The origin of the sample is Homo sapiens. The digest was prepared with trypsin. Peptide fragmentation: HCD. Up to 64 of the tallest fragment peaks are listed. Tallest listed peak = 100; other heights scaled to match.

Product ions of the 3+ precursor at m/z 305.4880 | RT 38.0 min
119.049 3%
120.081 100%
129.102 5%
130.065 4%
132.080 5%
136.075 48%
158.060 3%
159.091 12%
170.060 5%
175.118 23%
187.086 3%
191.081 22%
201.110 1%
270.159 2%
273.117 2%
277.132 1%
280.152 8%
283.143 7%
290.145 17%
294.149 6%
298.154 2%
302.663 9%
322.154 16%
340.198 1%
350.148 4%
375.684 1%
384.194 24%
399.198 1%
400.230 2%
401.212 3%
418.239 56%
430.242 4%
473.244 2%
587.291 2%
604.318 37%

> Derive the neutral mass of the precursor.
913.442 Da, where the mass equals 3 times (m/z − 1.00728).

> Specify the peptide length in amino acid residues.
6 amino acid residues.

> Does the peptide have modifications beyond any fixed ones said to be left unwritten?
Nope.

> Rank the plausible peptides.
1. FYWKDR | 0.99

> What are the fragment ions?
| m/z | ion |
|---|---|
| 120.08 | imm F |
| 136.08 | imm Y |
| 159.09 | imm W |
| 175.12 | y(1)+ |
| 201.11 | y(3)-NH3++ |
| 273.12 | y(2)-NH3+ |
| 283.14 | a(2)+ |
| 290.15 | y(2)+ |
| 294.15 | y(4)-NH3++ |
| 302.66 | y(4)++ |
| 322.15 | internal YW-CO |
| 350.15 | internal YW |
| 375.68 | y(5)-NH3++ |
| 384.19 | y(5)++ |
| 400.23 | y(3)-H2O+ |
| 401.21 | y(3)-NH3+ |
| 418.24 | y(3)+ |
| 587.29 | y(4)-NH3+ |
| 604.32 | y(4)+ |